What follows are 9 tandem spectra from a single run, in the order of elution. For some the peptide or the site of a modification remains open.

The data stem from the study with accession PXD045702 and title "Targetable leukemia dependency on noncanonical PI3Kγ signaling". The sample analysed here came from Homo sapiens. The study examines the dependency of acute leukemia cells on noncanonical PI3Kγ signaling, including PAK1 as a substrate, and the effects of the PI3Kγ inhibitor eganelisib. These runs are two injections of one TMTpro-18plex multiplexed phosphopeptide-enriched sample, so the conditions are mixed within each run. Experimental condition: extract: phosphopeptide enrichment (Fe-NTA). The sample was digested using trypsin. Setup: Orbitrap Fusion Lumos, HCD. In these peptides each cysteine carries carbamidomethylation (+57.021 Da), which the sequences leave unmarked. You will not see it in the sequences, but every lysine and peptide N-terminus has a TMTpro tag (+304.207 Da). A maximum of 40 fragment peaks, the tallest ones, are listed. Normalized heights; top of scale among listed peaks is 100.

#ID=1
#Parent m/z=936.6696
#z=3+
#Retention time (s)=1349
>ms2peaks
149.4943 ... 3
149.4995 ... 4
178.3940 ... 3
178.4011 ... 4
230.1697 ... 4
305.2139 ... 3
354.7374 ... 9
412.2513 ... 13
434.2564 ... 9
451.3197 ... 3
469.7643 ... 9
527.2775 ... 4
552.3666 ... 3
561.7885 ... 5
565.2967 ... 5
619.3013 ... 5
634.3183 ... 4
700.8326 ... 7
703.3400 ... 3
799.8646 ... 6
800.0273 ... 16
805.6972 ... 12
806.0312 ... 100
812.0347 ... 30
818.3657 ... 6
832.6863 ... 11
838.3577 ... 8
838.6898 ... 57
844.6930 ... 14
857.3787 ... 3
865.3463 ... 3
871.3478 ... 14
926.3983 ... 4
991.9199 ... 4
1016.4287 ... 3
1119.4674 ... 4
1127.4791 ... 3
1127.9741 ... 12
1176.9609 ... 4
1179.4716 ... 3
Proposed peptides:
- EMS[Phospho]S[Phospho]DS[Phospho]EYDS[Phospho]DDDRTK [0.90]
Modifications: phosphorylation on S3, phosphorylation on S4, phosphorylation on S6 and phosphorylation on S10; Molecular formula: C88[13C]14H164N22[15N]4O55P4S; Monoisotopic mass: 2806.9858 Da; Precursor error: +0.4 ppm; Bonds covered: 8 of 15; Taxon: Homo sapiens
Assigned peaks: 305.2139 [intact tag] | 354.7374 [y(3)^2] | 412.2513 [y(4)^2] | 434.2564 [b(1)] | 451.3197 [y(1)] | 469.7643 [y(5)^2] | 527.2775 [y(6)^2] | 552.3666 [y(2)] | 561.7885 [y(7)-98^2] | 565.2967 [b(2)] | 619.3013 [y(8)-98^2] | 634.3183 [b(3)-98] | 700.8326 [y(9)-98^2]

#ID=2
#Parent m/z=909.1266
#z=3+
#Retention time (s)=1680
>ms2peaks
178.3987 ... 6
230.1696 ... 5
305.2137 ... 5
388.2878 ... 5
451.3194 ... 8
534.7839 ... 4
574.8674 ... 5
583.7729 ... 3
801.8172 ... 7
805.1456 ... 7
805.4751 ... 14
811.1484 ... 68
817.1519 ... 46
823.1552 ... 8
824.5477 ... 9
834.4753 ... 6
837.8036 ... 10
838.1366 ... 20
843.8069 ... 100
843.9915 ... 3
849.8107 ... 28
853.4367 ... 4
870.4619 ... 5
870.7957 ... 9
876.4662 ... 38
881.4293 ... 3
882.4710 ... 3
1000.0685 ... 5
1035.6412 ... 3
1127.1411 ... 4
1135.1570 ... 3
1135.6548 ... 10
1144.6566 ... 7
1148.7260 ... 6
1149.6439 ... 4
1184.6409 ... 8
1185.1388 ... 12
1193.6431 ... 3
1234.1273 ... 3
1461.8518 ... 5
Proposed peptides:
- SKPNLPSES[Phospho]RS[Phospho]RS[Phospho]K [0.85]
Modifications: phosphorylation on S9, phosphorylation on S11 and phosphorylation on S13; Molecular formula: C88[13C]21H191N26[15N]6O41P3; Monoisotopic mass: 2724.3584 Da; Precursor error: -0.2 ppm; Bonds covered: 5 of 13; Taxon: Homo sapiens
Assigned peaks: 305.2137 [intact tag] | 451.3194 [y(1)] | 574.8674 [b(5)^2] | 583.7729 [y(6)-98^2] | 824.5477 [b(2)] | 843.9915 [b(10)-98^2] | 876.4662 [p-98^3] | 1035.6412 [b(4)] | 1148.7260 [b(5)] | 1461.8518 [b(8)]

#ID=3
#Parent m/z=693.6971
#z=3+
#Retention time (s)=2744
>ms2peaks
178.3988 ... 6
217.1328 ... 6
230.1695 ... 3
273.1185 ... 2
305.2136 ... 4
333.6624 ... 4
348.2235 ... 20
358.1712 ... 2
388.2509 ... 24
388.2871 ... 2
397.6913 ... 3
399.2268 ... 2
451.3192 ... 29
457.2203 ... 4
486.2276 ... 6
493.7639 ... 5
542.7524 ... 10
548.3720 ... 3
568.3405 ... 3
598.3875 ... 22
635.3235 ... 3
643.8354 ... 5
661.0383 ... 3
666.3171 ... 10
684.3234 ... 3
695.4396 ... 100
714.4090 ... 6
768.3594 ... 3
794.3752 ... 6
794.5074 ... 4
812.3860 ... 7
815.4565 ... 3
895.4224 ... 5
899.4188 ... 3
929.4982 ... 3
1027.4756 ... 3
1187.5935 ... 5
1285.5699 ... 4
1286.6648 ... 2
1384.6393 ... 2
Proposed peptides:
- T[Phospho]PTQTNGSNVPFK [0.99]
Modifications: phosphorylation on T1; Molecular formula: C76[13C]14H146N19[15N]4O30P; Monoisotopic mass: 2078.0695 Da; Precursor error: +0.0 ppm; Bonds covered: 8 of 12; Taxon: Homo sapiens
Assigned peaks: 273.1185 [int(TNG)] | 305.2136 [intact tag] | 348.2235 [y(3)^2] | 358.1712 [int(GSNV)] | 451.3192 [y(1)] | 486.2276 [b(1)] | 598.3875 [y(2)] | 661.0383 [p-98^3] | 666.3171 [b(3)-18] | 684.3234 [b(3)] | 695.4396 [y(3)] | 714.4090 [b(4)-98] | 794.3752 [b(4)-18] | 794.5074 [y(4)] | 812.3860 [b(4)] | 815.4565 [b(5)-98] | 895.4224 [b(5)-18] | 929.4982 [b(6)-98] | 1027.4756 [b(6)] | 1187.5935 [b(9)-98] | 1285.5699 [b(9)] | 1286.6648 [b(10)-98] | 1384.6393 [b(10)]

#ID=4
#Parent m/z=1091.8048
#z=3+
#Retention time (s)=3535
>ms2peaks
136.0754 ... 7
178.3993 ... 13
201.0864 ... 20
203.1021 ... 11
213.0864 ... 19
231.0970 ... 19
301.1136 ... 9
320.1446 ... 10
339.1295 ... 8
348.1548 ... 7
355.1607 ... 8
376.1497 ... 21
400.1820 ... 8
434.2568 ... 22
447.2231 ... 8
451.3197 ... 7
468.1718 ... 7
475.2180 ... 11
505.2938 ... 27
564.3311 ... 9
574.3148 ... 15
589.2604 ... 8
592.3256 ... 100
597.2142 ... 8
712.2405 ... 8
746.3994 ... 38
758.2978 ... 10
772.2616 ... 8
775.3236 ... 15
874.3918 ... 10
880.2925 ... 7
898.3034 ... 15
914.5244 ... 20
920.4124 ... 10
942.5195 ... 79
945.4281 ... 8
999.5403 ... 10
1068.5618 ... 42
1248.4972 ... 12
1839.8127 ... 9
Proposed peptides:
- EASPGPVGS[Phospho]PDEEDGEPDYVNGEVAATEA via the M+1 peak [0.80]
- EASPGPVGS[Phospho]PDEEDGEPDYVN[Deamidated]GEVAATEA [0.05]
Taxon: Homo sapiens
Assigned peaks under the best match: 136.0754 [imm(Y)] | 201.0864 [y(2)-18] | 203.1021 [int(TE-28)] | 213.0864 [int(PD)] | 231.0970 [int(TE)] | 301.1136 [int(NGE)] | 320.1446 [y(3)] | 376.1497 [int(PDY)] | 400.1820 [int(VNGE)] | 434.2568 [b(1)] | 475.2180 [int(PDYV)] | 505.2938 [b(2)] | 564.3311 [a(3)] | 574.3148 [b(3)-18] | 589.2604 [int(PDYVN)] | 592.3256 [b(3)] | 746.3994 [b(5)] | 914.5244 [a(7)] | 942.5195 [b(7)] | 999.5403 [b(8)] | 1068.5618 [b(9)-98] | 1839.8127 [b(16)-98]

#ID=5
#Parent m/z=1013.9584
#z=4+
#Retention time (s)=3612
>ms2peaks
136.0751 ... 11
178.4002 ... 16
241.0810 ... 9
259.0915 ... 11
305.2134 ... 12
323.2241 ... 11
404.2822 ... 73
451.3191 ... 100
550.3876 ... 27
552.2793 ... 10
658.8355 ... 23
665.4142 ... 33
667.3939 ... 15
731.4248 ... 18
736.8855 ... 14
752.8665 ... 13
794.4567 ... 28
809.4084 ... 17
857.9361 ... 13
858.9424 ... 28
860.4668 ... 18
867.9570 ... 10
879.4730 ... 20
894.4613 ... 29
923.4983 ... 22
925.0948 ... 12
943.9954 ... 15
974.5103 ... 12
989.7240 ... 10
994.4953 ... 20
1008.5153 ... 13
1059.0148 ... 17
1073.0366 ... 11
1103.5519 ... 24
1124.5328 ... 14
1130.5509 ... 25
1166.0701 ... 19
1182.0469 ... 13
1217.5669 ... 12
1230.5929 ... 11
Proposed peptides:
- VPTEENEMS[Phospho]SEADMECLNQRPPENPDTDK via the M+2 peak [0.50]
- VPTEENEMSS[Phospho]EADMECLNQRPPENPDTDK via the M+2 peak [0.45]
Taxon: Homo sapiens
Assigned peaks under the best match: 241.0810 [int(EE-18)] | 259.0915 [int(EE)] | 305.2134 [intact tag] | 404.2822 [b(1)] | 451.3191 [y(1)] | 658.8355 [y(9)^2] | 667.3939 [y(3)] | 731.4248 [b(4)] | 736.8855 [y(10)^2] | 857.9361 [y(12)^2] | 860.4668 [b(5)] | 879.4730 [y(5)] | 974.5103 [b(6)] | 994.4953 [y(14)^2] | 1059.0148 [y(15)^2] | 1103.5519 [b(7)] | 1124.5328 [y(16)^2] | 1182.0469 [y(17)^2] | 1217.5669 [y(18)^2]

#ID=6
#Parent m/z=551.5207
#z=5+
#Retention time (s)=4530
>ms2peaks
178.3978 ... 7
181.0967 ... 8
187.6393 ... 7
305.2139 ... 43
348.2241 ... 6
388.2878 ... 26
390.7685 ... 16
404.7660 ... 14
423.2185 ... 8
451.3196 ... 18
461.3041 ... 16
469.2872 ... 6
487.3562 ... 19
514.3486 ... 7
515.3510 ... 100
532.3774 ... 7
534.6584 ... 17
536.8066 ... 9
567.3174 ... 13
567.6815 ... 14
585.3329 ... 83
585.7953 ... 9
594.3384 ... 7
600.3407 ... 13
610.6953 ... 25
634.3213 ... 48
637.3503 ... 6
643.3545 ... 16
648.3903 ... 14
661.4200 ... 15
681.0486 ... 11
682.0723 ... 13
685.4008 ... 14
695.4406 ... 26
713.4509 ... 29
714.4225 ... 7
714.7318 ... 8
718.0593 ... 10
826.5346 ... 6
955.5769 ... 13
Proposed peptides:
- PLPTLEVKPPDRPSS[Phospho]K [0.75]
- PLPTLEVKPPDRPS[Phospho]SK [0.20]
Taxon: Homo sapiens
Assigned peaks under the best match: 305.2139 [intact tag] | 423.2185 [y(8)^3] | 451.3196 [y(1)] | 487.3562 [a(2)] | 515.3510 [b(2)] | 532.3774 [int(VK)] | 536.8066 [y(7)-98^2] | 567.3174 [y(9)^3] | 585.3329 [y(8)-98^2] | 585.7953 [y(7)^2] | 600.3407 [y(10)^3] | 634.3213 [y(8)^2] | 643.3545 [y(11)^3] | 661.4200 [int(EVK)] | 681.0486 [y(12)^3] | 695.4406 [b(4)-18] | 713.4509 [b(4)] | 714.7318 [y(13)^3] | 826.5346 [b(5)] | 955.5769 [b(6)]

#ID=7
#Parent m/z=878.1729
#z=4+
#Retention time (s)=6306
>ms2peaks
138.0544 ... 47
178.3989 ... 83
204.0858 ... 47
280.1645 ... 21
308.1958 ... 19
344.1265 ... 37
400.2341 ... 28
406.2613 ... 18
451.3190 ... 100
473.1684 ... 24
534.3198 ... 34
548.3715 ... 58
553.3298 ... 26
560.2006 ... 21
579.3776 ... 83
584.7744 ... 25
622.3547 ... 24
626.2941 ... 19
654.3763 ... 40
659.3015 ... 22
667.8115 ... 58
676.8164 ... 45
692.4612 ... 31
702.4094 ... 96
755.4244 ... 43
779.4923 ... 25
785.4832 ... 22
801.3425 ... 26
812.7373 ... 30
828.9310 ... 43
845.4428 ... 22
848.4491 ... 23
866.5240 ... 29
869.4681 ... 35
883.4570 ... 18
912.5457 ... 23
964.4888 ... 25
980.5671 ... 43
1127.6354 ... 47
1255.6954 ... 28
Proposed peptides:
- TFTTNDS[Phospho]DTTIPMDESLQFNSSLQK via the M+1 peak [0.90]
Modifications: phosphorylation on S7; Molecular formula: C135[13C]14H237N32[15N]4O56PS; Monoisotopic mass: 3507.6614 Da; Bonds covered: 14 of 24; Taxon: Homo sapiens
Assigned peaks: 344.1265 [int(PMD)] | 406.2613 [b(1)] | 451.3190 [y(1)] | 473.1684 [int(PMDE)] | 553.3298 [b(2)] | 560.2006 [int(PMDES)] | 579.3776 [y(2)] | 654.3763 [b(3)] | 692.4612 [y(3)] | 755.4244 [b(4)] | 779.4923 [y(4)] | 866.5240 [y(5)] | 869.4681 [b(5)] | 964.4888 [y(14)^2] | 980.5671 [y(6)] | 1127.6354 [y(7)] | 1255.6954 [y(8)]

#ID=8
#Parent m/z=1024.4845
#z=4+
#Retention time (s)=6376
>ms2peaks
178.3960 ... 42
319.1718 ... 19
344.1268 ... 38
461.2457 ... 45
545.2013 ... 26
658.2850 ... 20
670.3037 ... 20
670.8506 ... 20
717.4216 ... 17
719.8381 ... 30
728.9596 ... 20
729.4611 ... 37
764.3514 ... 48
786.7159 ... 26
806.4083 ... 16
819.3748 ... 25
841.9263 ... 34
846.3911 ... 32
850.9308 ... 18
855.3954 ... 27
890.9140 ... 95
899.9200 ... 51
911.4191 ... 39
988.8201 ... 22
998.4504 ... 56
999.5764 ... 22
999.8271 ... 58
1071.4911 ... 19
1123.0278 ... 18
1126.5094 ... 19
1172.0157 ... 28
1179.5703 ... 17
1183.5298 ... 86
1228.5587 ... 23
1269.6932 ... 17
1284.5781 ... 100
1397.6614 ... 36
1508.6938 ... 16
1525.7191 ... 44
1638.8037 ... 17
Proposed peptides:
- STST[Phospho]PNVHMVSTTAPMDSNLIQLTGQSFSTDAAGSR via the M+1 peak [0.30]
- S[Phospho]TSTPNVHMVSTTAPMDSNLIQLTGQSFSTDAAGSR via the M+1 peak [0.25]
- STS[Phospho]TPNVHMVSTTAPMDSNLIQLTGQSFSTDAAGSR via the M+1 peak [0.25]
- ST[Phospho]STPNVHMVSTTAPMDSNLIQLTGQSFSTDAAGSR via the M+1 peak [0.05]
Taxon: Homo sapiens
Assigned peaks under the best match: 319.1718 [y(3)] | 344.1268 [int(PMD)] | 461.2457 [y(5)] | 545.2013 [int(PMDSN)] | 658.2850 [int(PMDSNL)] | 670.3037 [b(9)^2] | 670.8506 [b(10)-98^2] | 719.8381 [b(10)^2] | 764.3514 [y(8)] | 850.9308 [b(14)-98^2] | 855.3954 [b(13)-18^2] | 890.9140 [b(14)-18^2] | 899.9200 [b(14)^2] | 911.4191 [y(9)] | 998.4504 [y(10)] | 1123.0278 [b(19)-98^2] | 1126.5094 [y(11)] | 1172.0157 [b(19)^2] | 1179.5703 [b(20)-98^2] | 1183.5298 [y(12)] | 1228.5587 [b(20)^2] | 1284.5781 [y(13)] | 1397.6614 [y(14)] | 1638.8037 [y(16)]

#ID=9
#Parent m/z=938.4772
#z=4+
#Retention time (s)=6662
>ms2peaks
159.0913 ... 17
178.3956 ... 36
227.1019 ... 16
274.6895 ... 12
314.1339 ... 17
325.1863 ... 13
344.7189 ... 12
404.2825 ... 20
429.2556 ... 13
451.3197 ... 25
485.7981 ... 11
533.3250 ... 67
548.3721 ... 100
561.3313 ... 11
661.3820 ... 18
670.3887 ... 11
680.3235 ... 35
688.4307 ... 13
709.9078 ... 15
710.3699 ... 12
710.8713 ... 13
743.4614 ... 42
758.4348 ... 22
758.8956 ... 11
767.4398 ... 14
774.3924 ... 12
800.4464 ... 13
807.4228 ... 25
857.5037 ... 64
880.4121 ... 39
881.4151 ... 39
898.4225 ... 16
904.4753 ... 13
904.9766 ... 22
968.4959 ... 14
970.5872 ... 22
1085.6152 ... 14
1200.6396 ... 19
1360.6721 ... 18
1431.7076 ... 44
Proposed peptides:
- VEPLNIDDCAPESPTPPPPPPPVGWGT[Phospho]PK via the M+1 peak [0.99]
Modifications: phosphorylation on T27; Molecular formula: C155[13C]14H260N35[15N]4O52PS; Monoisotopic mass: 3748.8709 Da; Bonds covered: 15 of 28; Taxon: Homo sapiens
Assigned peaks: 159.0913 [imm(W)] | 227.1019 [int(EP)] | 274.6895 [y(2)^2] | 314.1339 [int(PES)] | 325.1863 [int(PLN)] | 344.7189 [y(4)-98^2] | 404.2825 [b(1)] | 451.3197 [y(1)] | 533.3250 [b(2)] | 548.3721 [y(2)] | 661.3820 [y(10)-98^2] | 688.4307 [y(4)-98] | 709.9078 [y(11)-98^2] | 710.3699 [y(10)^2] | 710.8713 [y(10)^2 isotope] | 743.4614 [b(4)] | 758.4348 [y(12)-98^2] | 758.8956 [y(11)^2] | 807.4228 [y(12)^2] | 857.5037 [b(5)] | 904.4753 [y(14)^2] | 904.9766 [y(14)^2 isotope] | 970.5872 [b(6)] | 1085.6152 [b(7)] | 1200.6396 [b(8)] | 1360.6721 [b(9)] | 1431.7076 [b(10)]